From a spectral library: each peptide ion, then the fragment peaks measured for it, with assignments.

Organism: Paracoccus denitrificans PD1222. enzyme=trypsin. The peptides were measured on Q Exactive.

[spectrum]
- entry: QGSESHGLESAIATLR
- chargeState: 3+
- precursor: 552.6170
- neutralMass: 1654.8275
120.08; 103
157.13; 313
175.12; 312 "y1"
185.13; 267
221.13; 178
268.17; 68
288.20; 73 "y2"
290.63; 117
304.63; 165 "b6-H2O++"
333.14; 366 "b7-H2O++"
375.68; 76
376.18; 78
389.25; 272 "y3"
389.68; 95 "b8-H2O++"
445.25; 158
454.20; 129 "b9-H2O++"
460.29; 1000 "y4"
488.71; 77
497.72; 89 "b10-H2O++"
524.23; 75
546.61; 88 "precursor-H2O+++"
558.34; 135
573.37; 526 "y5"
609.23; 80 "b6-NH3"
644.41; 206 "y6"
666.25; 159 "b7-NH3"
672.38; 322
731.44; 379 "y7"
779.33; 197 "b8-NH3"
819.45; 219
860.48; 221 "y8"
908.38; 160 "b9-NH3"
920.50; 323
973.56; 70
977.40; 214
991.54; 184
995.40; 112 "b10-NH3"
1030.59; 185 "y10"
1048.43; 125
1066.45; 100 "b11-NH3"
How sure: secure

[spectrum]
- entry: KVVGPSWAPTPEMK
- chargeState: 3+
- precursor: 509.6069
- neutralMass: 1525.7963
110.07; 393
120.08; 469
127.09; 129 "internal GP-CO"
129.10; 538 "y1-H2O"
130.07; 888
133.06; 66
136.08; 312
147.11; 189 "y1"
155.08; 71 "internal GP"
159.09; 846 "imm(W)"
159.11; 104
161.09; 76
171.11; 394 "internal PT-CO"
175.12; 401
183.15; 74
199.11; 210 "internal PT"
209.10; 365
227.10; 240 "internal PE"
244.09; 126
278.15; 395 "y2"
327.24; 124 "b3"
351.68; 122 "y6++"
358.14; 185 "internal PEM"
384.26; 145 "b4"
425.20; 69 "internal PTPE"
477.22; 319
504.25; 1000 "y4"
568.35; 254 "b6"
605.30; 142 "y5"
615.28; 202
637.36; 113
684.33; 71 "y6-H2O"
696.40; 152
702.35; 719 "y6"
726.43; 127 "a7"
754.43; 293 "b7"
755.42; 124
773.38; 66
774.39; 172
947.46; 131
How sure: secure